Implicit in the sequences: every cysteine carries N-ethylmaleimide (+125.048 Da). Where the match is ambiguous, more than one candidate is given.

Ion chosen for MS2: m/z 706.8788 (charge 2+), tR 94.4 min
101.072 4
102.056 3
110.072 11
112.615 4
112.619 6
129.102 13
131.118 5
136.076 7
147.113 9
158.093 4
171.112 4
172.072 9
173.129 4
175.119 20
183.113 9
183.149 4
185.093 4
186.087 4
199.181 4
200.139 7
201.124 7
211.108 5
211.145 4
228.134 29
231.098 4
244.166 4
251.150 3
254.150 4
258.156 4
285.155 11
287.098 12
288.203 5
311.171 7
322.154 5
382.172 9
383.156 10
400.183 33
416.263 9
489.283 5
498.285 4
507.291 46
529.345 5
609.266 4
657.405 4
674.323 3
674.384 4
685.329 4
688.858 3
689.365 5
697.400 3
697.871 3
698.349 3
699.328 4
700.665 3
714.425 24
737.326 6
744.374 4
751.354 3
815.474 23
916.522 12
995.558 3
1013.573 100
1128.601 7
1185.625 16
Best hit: LNGDPTTGQIQIR
Match probability: 0.99
Other possibilities: -
Calculated mass: 1411.7419 Da; Error: +0.8 ppm; Explained intensity: 71%; Cleavages seen: 11 of 12; Source protein: Dystroglycan 1 (Dg, A0A0C4DHF6); Residues: 1017-1029; Residues whose order the peaks leave open: L1-N2
Peak assignments: 175.119: y1, 288.203: y2, 416.263: y3, 529.345: y4, 657.405: y5, 714.425: y6, 815.474: y7, 916.522: y8, 1013.573: y9, 507.291: y9(2+), 1128.601: y10, 1185.625: y11, 228.134: b2, 285.155: b3, 400.183: b4, 699.328: b7, 158.093: y1-NH3, 697.400: y6-NH3, 995.558: y9-H2O, 498.285: y9-H2O(2+), 211.108: b2-NH3, 382.172: b4-H2O, 383.156: b4-NH3, 200.139: a2, 697.871: p-H2O(2+), 172.072: int NG, 186.087: int GQ, 287.098: int NGD, 101.072: imm. Q

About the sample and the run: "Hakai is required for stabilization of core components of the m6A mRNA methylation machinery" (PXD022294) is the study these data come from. Sample from Drosophila melanogaster. Sample conditions: strain: S2R+; material: cells; genotype: control knockdown (lacZ dsRNA). Proteins were cut into peptides with trypsin. Instrument: Q Exactive Plus (fragmentation by HCD).